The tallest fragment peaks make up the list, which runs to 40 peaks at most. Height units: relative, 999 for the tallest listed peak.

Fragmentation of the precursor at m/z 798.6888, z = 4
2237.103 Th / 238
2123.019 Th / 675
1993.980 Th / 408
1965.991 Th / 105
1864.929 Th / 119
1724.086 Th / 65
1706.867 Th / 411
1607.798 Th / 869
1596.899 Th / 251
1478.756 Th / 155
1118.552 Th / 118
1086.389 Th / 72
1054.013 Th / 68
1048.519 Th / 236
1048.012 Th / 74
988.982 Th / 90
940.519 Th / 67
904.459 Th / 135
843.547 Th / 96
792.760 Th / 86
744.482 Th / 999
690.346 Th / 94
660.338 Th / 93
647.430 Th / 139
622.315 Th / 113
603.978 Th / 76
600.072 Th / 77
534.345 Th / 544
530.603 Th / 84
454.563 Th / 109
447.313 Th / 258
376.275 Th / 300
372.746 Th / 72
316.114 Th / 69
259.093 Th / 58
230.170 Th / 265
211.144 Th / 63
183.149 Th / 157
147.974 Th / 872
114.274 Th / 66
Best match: (tmt)-ATEEQRPGGHSVEVTGEELIVPISAK(tmt)
ID confidence: 0.99
PTMs: a TMT 6/10/11-plex tag on the N-terminus and a TMT 6/10/11-plex tag on K26 | Chemical formula: C133[13C]8H233N35[15N]2O46 | Mass error: +0.7 ppm | Explained intensity: 72% | Bond coverage: 16 of 25 | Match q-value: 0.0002
Fragment ions:
mz,ion
183.149,internal PI-CO
211.144,internal PI
230.170,tag ion
259.093,internal EE
316.114,internal GEE
372.746,y5(2+)
376.275,y1
447.313,y2
534.345,y3
622.315,b16(3+)
647.430,y4
660.338,b4
690.346,b11(2+)
744.482,y5
843.547,y6
904.459,b15(2+)
988.982,b17-NH3(2+)
1118.552,b19(2+)
1478.756,b12
1607.798,b13
1706.867,b14
1864.929,b16
1965.991,a17
1993.980,b17
2123.019,b18

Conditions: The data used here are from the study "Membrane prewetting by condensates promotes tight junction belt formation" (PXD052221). Material from Canis lupus familiaris was analysed. Sample conditions: strain: MDCK-II. The enzyme used for digestion was trypsin. The peptides were measured on Orbitrap Fusion Lumos.